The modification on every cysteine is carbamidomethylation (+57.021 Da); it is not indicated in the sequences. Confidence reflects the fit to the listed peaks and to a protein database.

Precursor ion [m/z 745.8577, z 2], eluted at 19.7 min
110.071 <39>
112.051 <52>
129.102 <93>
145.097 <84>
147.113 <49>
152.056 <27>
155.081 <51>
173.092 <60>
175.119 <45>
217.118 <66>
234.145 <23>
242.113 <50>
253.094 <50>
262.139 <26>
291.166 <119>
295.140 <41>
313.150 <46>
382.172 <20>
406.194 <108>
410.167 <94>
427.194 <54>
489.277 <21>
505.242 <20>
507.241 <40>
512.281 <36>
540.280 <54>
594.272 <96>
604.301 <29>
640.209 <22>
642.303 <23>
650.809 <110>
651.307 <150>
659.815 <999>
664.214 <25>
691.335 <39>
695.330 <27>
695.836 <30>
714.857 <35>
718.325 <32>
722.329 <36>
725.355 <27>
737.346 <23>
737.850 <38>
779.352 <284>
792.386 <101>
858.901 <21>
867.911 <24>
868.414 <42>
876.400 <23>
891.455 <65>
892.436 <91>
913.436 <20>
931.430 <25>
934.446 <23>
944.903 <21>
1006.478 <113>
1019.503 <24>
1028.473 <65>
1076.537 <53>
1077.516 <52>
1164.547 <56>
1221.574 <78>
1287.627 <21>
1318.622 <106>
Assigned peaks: y1-H2O = 129.102, a2 = 145.097, y1 = 147.113, b2-H2O = 155.081, b2 = 173.092, y2-NH3 = 217.118, y2 = 234.145, int PGS = 242.113, y3 = 291.166, int APGS = 313.150, y4 = 406.194, int PGSAN = 427.194, y5 = 507.241, int PGSANL = 540.280, y6 = 594.272, y14-H2O(2+) = 650.809, y14-NH3(2+) = 651.307, y14(2+) = 659.815, y15(2+) = 695.330, y15(2+) isotope = 695.836, y7 = 722.329, precursor-NH3(2+) = 737.346, precursor-NH3(2+) isotope = 737.850, y8 = 779.352, y9 = 892.436, y10 = 1006.478, y11 = 1077.516, y12 = 1164.547, y13 = 1221.574, y14 = 1318.622
Best candidate: TAPGSANLGQSTN(+0.98)GSK, very high
Modifications: deamidation on N13
Calculated mass: 1489.7009 Da
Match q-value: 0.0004
Protein: UPF0711 protein C18orf21 homolog (Q5XFZ0)
Position in protein: 143-158
Taxon: Mus musculus

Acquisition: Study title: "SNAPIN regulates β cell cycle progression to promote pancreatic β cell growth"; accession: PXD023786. Species sampled: Mus musculus. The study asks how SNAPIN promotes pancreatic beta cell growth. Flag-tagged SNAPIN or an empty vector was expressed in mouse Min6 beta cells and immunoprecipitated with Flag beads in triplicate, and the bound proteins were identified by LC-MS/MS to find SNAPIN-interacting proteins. The sample: strain: Min6; material: pancreatic beta cell line cells; treatment: anti-Flag pull-down; extract: Flag immunoprecipitation eluate. The protease here was trypsin. Recorded with HCD fragmentation (instrument: Orbitrap Fusion Lumos).